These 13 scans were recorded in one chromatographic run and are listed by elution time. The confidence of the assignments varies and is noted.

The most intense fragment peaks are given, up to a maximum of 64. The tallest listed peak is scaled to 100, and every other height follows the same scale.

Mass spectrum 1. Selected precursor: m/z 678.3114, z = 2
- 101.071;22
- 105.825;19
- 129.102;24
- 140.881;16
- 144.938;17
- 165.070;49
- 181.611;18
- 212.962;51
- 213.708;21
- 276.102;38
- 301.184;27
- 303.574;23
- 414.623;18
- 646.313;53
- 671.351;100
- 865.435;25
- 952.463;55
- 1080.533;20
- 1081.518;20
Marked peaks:
- y3+ +GPK, 301.184
- y6+ +PWS, 671.351
- y8+ +GH, 865.435
- y9+ +S, 952.463
- y10+ +Q, 1080.533
- b2+ +M(+15.99)Q, 276.102
- y1-H2O+, 129.102
- parent-CH4SO++, 646.313
- immonium Q, 101.071
Potential peptides:
1. M(+15.99)QQSGHPWSGPK [90%]
Modified residues: oxidation on M1
Elemental formula: C58H86N18O18S
Explained intensity: 59%
Bonds covered: 5 of 11
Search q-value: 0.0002
Taxon: Bos taurus
Measured neutral mass: 1354.608 Da

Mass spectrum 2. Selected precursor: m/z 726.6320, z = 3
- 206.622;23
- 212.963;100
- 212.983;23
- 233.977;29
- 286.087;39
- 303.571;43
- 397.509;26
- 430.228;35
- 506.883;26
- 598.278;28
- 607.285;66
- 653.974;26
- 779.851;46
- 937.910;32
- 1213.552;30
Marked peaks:
- y4+, 430.228
- y11+, 1213.552
- y11++, 607.285
- y14++ +SEE, 779.851
- y6-NH3+, 598.278
- b2-H2O+, 286.087
Potential peptides:
1. EC(+71.04)EDASEEPEEKDANPGEK at M+1 [60%]
Measured neutral mass: 2176.874 Da (M+1 peak)

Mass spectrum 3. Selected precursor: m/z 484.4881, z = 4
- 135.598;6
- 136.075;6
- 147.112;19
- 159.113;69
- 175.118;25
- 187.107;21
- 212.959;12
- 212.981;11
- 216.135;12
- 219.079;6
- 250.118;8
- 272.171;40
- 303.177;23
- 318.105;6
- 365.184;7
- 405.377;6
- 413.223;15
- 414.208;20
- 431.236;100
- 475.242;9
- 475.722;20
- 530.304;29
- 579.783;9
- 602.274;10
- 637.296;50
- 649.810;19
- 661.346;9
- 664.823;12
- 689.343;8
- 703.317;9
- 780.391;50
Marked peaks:
- y1+ +R, 175.118
- y2+ +Q, 303.177
- y3+ +Q, 431.236
- y4+ +V, 530.304
- y5+ +M, 661.346
- b2+ +SK, 216.135
- b5+ +EEQ, 602.274
- b10++, 579.783
- b11++ +D, 637.296
- y3-H2O+, 413.223
- y3-NH3+, 414.208
Potential peptides:
1. SKEEQEKVEADMVQQR at M+1 [99%]
Modified residues: none
Elemental formula: C78H132N24O31S
Explained intensity: 47%
Bonds covered: 8 of 15
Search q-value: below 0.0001
Taxon: Bos taurus
Measured neutral mass: 1933.923 Da (M+1 peak)

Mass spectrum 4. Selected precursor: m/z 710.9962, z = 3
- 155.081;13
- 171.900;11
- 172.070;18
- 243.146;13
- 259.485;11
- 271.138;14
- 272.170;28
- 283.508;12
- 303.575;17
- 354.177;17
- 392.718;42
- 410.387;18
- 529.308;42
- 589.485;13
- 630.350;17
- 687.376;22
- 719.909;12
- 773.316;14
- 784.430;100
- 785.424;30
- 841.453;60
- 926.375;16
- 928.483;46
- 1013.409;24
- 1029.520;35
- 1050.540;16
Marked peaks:
- y2+ +PR, 272.170
- y5+ +GSL, 529.308
- y6+ +T, 630.350
- y7+ +G, 687.376
- y8+ +P, 784.430
- y8++, 392.718
- y9+ +G, 841.453
- y10+ +S, 928.483
- y11+ +T, 1029.520
- b5+, 354.177
- b10+, 773.316
- b13-H2O+, 926.375
- b14-H2O+, 1013.409
- internal GP, 155.081
- internal GGG, 172.070
Potential peptides:
1. AAGPGSGSGMGGGSATSGPGTGSLPR [90%]
Modified residues: none
Elemental formula: C84H139N29O34S
Explained intensity: 75%
Bonds covered: 10 of 25
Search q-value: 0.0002
Taxon: Bos taurus
Measured neutral mass: 2129.967 Da

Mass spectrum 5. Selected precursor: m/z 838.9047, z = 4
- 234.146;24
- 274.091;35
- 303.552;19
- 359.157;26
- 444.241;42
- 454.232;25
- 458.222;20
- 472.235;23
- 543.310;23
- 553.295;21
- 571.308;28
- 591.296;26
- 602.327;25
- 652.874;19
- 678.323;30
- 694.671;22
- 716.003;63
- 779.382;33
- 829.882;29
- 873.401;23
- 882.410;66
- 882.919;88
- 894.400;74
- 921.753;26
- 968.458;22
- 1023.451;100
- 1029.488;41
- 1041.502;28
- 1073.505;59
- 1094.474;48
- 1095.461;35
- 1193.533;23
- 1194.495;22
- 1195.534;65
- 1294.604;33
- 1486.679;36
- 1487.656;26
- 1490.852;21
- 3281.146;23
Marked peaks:
- y2+ +SK, 234.146
- y5+ +LED, 591.296
- y6+ +S, 678.323
- y7+ +T, 779.382
- y8+ +D, 894.400
- y9+ +E, 1023.451
- y10+ +A, 1094.474
- y11+ +T, 1195.534
- y12+ +V, 1294.604
- b5+, 472.235
- b6+ +V, 571.308
- b18++, 882.410
- b5-H2O+, 454.232
- b6-H2O+, 553.295
- b18-H2O++, 873.401
- a5+, 444.241
- a6+, 543.310
- internal SDGV, 359.157
- b18++ 13C, 882.919
Potential peptides:
1. LSDGVVPSQGNIEHSADGPPVVTAEDTSLEDSK at M+2 [90%]
Modified residues: none
Elemental formula: C140H224N38O57
Explained intensity: 57%
Bonds covered: 12 of 32
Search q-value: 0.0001
Taxon: Bos taurus
Measured neutral mass: 3351.590 Da (M+2 peak)

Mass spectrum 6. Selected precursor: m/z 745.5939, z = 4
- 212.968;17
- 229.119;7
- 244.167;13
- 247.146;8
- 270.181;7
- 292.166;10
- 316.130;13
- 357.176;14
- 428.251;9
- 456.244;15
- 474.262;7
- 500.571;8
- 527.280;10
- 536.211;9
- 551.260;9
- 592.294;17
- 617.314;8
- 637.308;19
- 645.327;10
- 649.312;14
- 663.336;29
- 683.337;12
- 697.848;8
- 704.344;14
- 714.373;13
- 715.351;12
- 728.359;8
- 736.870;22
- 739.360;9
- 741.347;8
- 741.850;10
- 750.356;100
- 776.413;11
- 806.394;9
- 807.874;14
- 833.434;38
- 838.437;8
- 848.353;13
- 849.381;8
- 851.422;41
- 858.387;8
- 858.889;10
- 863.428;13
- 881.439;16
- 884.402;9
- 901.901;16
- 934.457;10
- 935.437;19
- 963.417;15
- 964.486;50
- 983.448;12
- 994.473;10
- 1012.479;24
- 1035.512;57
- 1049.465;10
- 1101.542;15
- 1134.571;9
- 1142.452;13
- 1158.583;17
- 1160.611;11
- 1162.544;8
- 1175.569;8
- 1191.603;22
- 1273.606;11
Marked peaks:
- y5+, 704.344
- y6+ +F, 851.422
- y7+ +I, 964.486
- y8+ +H, 1101.542
- y9+ +G, 1158.583
- y10+ +N(+0.98), 1273.606
- y10++, 637.308
- y12++ +PE, 750.356
- y12+++, 500.571
- y13++ +D, 807.874
- y14++ +T, 858.387
- y15++ +S, 901.901
- y16++ +Y, 983.448
- b2+ +YK, 292.166
- b5+ +VEY, 683.337
- b7+ +PT, 881.439
- b8+ +M, 1012.479
- y12-H2O++, 741.347
- y12-NH3++, 741.850
- y14-H2O++, 849.381
- b7-H2O+, 863.428
- b8-H2O+, 994.473
- internal VE, 229.119
- internal PEN(+0.98)GH, 536.211
- y14++ 13C, 858.889
Potential peptides:
1. YKVEYPTMYSTDPEN(+0.98)GHIFNC(+71.04)IQR at M+2 [90%]
Modified residues: deamidation on N15 and propionamide on C21
Elemental formula: C132H193N33O42S2
Explained intensity: 46%
Bonds covered: 14 of 23
Measured neutral mass: 2978.346 Da (M+2 peak)

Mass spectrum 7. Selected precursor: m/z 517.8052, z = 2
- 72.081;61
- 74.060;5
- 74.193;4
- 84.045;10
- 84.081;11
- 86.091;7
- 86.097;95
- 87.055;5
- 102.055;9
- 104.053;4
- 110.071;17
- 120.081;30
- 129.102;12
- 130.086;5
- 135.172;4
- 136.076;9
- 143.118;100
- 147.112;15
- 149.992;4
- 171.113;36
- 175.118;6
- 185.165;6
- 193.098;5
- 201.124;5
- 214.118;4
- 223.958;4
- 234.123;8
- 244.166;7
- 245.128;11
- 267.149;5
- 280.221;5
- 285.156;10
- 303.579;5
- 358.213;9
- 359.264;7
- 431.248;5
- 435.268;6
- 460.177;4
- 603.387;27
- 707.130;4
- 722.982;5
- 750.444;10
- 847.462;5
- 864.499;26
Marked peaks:
- y1+ +K, 147.112
- y3+ +LV, 359.264
- y5+ +PF, 603.387
- y7+ +NF, 864.499
- b2+ +AV, 171.113
- b3+ +N, 285.156
- y1-H2O+, 129.102
- y1-NH3+, 130.086
- a2+, 143.118
- internal VN, 214.118
- internal FP, 245.128
- internal PFL, 358.213
- immonium V, 72.081
- immonium K-NH3, 84.081
- immonium L/I, 86.097
- immonium N, 87.055
- immonium F, 120.081
Potential peptides:
1. AVNFPFLVK [98%]
Modified residues: none
Elemental formula: C52H79N11O11
Explained intensity: 73%
Bonds covered: 5 of 8
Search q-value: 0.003
Taxon: Bos taurus
Measured neutral mass: 1033.596 Da

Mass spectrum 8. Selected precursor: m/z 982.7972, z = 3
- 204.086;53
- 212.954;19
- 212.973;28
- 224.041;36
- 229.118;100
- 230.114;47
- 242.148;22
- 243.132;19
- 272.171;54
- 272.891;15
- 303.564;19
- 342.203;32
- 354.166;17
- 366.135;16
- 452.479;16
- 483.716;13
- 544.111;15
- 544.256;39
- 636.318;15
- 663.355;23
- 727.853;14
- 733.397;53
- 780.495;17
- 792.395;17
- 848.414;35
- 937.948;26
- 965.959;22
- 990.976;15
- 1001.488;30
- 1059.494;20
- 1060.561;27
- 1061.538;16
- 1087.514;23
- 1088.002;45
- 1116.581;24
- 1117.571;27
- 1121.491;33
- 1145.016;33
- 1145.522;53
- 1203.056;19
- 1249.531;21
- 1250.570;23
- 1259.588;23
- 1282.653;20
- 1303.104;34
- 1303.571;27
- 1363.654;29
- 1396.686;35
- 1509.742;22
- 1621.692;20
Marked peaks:
- y2+ +PR, 272.171
- y6+, 733.397
- y7+ +D, 848.414
- y11+, 1282.653
- y12+ +N, 1396.686
- y13+ +I, 1509.742
- y17++, 965.959
- y18++ +A, 1001.488
- y20++ +GD, 1087.514
- y21++ +N(+0.98), 1145.016
- b2+ +VE, 229.118
- b3+ +L, 342.203
- b5+ +SD, 544.256
- y23-NH3++, 1250.570
- y21++ 13C, 1145.522
Potential peptides:
1. VELSDIN(+0.98)GDAGSNYINASYIDGFKEPR at M+1 [70%]
2. VELSDINGDAGSN(+0.98)YINASYIDGFKEPR at M+1 [20%]
Taxon: Bos taurus
Measured neutral mass: 2945.370 Da (M+1 peak)

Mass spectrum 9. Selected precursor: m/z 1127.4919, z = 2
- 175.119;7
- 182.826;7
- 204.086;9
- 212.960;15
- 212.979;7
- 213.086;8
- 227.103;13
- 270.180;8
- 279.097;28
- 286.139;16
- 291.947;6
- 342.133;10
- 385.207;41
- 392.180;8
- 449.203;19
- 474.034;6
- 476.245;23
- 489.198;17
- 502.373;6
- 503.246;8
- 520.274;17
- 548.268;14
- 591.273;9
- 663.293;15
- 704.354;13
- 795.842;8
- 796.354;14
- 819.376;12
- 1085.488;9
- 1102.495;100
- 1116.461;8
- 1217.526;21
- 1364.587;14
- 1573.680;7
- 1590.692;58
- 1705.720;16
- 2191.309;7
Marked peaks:
- y5+, 476.245
- y6+ +D, 591.273
- y7+ +L, 704.354
- y8+ +D, 819.376
- y11+ +PAD, 1102.495
- y12+ +D, 1217.526
- y13+ +F, 1364.587
- y15+ +PE, 1590.692
- y15++, 795.842
- y16+ +D, 1705.720
- b2+ +YD, 279.097
- b3+ +L, 392.180
- b4+ +G, 449.203
- b5+ +V, 548.268
- b6+ +D, 663.293
- y11-NH3+, 1085.488
- y15-NH3+, 1573.680
- a5+, 520.274
- internal DP, 213.086
- internal PE, 227.103
- internal LGV, 270.180
- internal DLG, 286.139
- internal DLGV, 385.207
- internal DPEF, 489.198
Potential peptides:
1. YDLGVDPEFDPADDLDGGTNK at M+1 [99%]
Modified residues: none
Elemental formula: C97H141N23O39
Explained intensity: 82%
Bonds covered: 12 of 20
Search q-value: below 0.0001
Taxon: Bos taurus
Measured neutral mass: 2252.969 Da (M+1 peak)

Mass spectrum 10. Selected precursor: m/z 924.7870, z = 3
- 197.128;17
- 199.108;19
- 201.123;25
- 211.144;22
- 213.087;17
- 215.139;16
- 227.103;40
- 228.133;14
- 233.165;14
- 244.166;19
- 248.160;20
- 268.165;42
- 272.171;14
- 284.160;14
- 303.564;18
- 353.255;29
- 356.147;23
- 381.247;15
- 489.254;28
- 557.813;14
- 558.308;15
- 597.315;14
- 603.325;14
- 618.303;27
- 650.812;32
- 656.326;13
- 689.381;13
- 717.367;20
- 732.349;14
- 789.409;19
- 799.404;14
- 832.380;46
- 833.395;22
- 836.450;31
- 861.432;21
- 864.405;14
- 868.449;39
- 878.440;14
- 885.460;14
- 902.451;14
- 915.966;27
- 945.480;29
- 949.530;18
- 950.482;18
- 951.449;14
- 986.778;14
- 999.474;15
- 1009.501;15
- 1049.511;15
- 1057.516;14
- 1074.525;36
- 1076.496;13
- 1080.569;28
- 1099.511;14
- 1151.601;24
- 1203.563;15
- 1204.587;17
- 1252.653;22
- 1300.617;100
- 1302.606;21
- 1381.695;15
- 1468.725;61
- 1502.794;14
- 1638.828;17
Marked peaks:
- y3+ +WQR, 489.254
- y4+ +E, 618.303
- y5+ +V, 717.367
- y6+ +D, 832.380
- y7+ +I, 945.480
- y8+ +E, 1074.525
- y9+ +E, 1203.563
- y10+ +P, 1300.617
- y10++, 650.812
- y11++ +Y, 732.349
- b6+, 603.325
- y17-NH3++, 1076.496
- b3-H2O+, 284.160
- internal PEE, 356.147
Potential peptides:
1. STLSLTC(+71.04)LITGFYPEEIDVEWQR at M+1 [90%]
Modified residues: propionamide on C7
Elemental formula: C125H191N29O40S
Explained intensity: 29%
Bonds covered: 10 of 22
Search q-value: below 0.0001
Measured neutral mass: 2771.339 Da (M+1 peak)

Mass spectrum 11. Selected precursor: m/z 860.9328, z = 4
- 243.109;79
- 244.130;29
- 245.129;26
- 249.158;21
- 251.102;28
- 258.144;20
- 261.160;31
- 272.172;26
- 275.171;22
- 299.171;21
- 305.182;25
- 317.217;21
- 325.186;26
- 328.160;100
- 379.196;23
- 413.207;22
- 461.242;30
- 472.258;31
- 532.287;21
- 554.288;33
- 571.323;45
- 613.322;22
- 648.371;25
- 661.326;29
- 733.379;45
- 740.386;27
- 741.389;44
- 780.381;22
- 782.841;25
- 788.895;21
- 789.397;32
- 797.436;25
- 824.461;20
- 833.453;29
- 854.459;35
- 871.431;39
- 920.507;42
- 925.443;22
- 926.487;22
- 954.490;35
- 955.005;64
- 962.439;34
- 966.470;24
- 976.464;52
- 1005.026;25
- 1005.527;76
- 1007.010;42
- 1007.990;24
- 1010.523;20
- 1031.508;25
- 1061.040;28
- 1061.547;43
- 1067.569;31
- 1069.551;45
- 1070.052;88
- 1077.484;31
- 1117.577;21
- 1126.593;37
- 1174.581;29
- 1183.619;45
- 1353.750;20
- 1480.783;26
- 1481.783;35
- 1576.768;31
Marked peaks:
- y3+ +TGK, 305.182
- y8+, 733.379
- y10+ +NE, 976.464
- y15+, 1576.768
- y15++, 788.895
- b3+ +NPI, 325.186
- b4+ +F, 472.258
- b5+ +V, 571.323
- b8+ +PGV, 824.461
- b10+ +WG, 1067.569
- y15-NH3++, 780.381
- b5-NH3+, 554.288
- y15++ 13C, 789.397
Potential peptides:
1. NPIFVPGVWGPYFSAMVPGFWLNEGGQSVTGK at M+2 [90%]
Modified residues: none
Elemental formula: C164H232N38O42S
Explained intensity: 19%
Bonds covered: 9 of 31
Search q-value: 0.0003
Taxon: Bos taurus
Measured neutral mass: 3439.702 Da (M+2 peak)

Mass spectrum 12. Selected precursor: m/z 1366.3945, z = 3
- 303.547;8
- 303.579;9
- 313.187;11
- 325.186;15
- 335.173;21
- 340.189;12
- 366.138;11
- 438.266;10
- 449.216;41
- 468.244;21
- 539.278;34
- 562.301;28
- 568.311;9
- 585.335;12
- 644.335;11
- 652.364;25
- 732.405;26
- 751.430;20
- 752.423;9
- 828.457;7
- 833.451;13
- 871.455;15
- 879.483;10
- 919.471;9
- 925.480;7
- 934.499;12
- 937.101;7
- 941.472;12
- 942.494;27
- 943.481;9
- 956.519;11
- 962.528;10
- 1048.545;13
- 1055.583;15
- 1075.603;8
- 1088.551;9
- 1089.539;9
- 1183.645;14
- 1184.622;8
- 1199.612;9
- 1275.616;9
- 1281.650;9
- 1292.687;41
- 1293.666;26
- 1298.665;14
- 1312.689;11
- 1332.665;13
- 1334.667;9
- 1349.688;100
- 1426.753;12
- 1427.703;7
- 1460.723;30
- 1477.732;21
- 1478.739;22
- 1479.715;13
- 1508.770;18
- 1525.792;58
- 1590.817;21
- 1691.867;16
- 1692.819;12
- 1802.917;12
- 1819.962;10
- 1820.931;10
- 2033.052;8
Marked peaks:
- y3+ +MGK, 335.173
- y4+ +N, 449.216
- y5+ +L, 562.301
- y7+ +GL, 732.405
- y8+ +T, 833.451
- y9+ +T, 934.499
- y10+ +N, 1048.545
- y12+ +PF, 1292.687
- y13+ +G, 1349.688
- y14+ +Q, 1477.732
- y15+ +L, 1590.817
- y16+ +T, 1691.867
- y17+ +Q, 1819.962
- b3+ +INP, 325.186
- b4+ +L, 438.266
- b5+ +F, 585.335
- b8+ +TGQ, 871.455
- b9+ +A, 942.494
- b10+ +L, 1055.583
- b11+ +Q, 1183.645
- b12+ +E, 1312.689
- b13+ +N, 1426.753
- b14+ +V, 1525.792
- y12-NH3+, 1275.616
- y13-NH3+, 1332.665
- y14-NH3+, 1460.723
- y17-NH3+, 1802.917
- y34-NH3++, 1820.931
- b5-NH3+, 568.311
- b9-NH3+, 925.480
- b14-NH3+, 1508.770
- internal QAL, 313.187
- internal PEIQ, 468.244
- internal PEIQA, 539.278
- internal PLFTGQ, 644.335
- internal PEIQAL, 652.364
- y14+ 13C, 1478.739
Potential peptides:
1. INPLFTGQALQENVPEIQALVQTLQGPFNTTGLLNMGK at M+2 [85%]
2. INPLFTGQALQENVPEIQALVQ(+0.98)TLQGPFNTTGLLNMGK at M+1 [10%]
Modified residues: none
Elemental formula: C183H296N48O56S
Explained intensity: 73%
Bonds covered: 23 of 37
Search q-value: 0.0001
Taxon: Bos taurus
Measured neutral mass: 4096.162 Da (M+2 peak)

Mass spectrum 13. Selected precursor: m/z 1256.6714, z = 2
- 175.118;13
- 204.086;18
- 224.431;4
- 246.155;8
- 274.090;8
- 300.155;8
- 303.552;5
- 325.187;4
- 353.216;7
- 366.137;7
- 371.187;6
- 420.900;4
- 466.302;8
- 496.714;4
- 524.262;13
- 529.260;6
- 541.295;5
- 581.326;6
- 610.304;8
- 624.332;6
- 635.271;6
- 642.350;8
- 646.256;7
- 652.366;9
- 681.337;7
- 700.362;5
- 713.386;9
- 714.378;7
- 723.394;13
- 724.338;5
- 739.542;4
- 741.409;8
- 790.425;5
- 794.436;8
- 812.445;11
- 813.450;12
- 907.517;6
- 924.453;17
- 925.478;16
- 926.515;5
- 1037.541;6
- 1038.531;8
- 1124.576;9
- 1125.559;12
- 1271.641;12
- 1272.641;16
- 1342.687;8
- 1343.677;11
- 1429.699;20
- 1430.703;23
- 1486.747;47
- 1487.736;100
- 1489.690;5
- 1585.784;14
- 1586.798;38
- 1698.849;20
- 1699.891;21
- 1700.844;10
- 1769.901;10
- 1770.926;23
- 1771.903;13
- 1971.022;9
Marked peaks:
- y1+ +R, 175.118
- y2+ +A, 246.155
- y4+ +MF, 524.262
- y6+ +AE, 724.338
- y8+ +SL, 924.453
- y9+ +I, 1037.541
- y10+ +S, 1124.576
- y11+ +F, 1271.641
- y12+ +A, 1342.687
- y13+ +S, 1429.699
- y14+ +G, 1486.747
- y15+ +V, 1585.784
- y16+ +L, 1698.849
- y17+ +A, 1769.901
- b6+, 541.295
- b8+ +SL, 741.409
- b9+ +A, 812.445
- b7-H2O+, 610.304
- b8-H2O+, 723.394
- b9-H2O+, 794.436
- b10-H2O+, 907.517
- internal ALD, 300.155
- internal ALDA, 371.187
- b9+ 13C, 813.450
- y11+ 13C, 1272.641
- y13+ 13C, 1430.703
- y15+ 13C, 1586.798
Potential peptides:
1. VALDAASLALVGSAFSISLAEMFAR at M+2 [99%]
Modified residues: none
Elemental formula: C113H184N28O34S
Explained intensity: 49%
Bonds covered: 15 of 24
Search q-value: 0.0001
Taxon: Bos taurus
Measured neutral mass: 2511.328 Da (M+2 peak)

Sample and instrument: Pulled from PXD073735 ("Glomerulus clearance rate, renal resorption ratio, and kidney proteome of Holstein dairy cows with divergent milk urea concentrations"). Source organism: Bos taurus. Digestion was done with trypsin. Instrument: Q Exactive HF.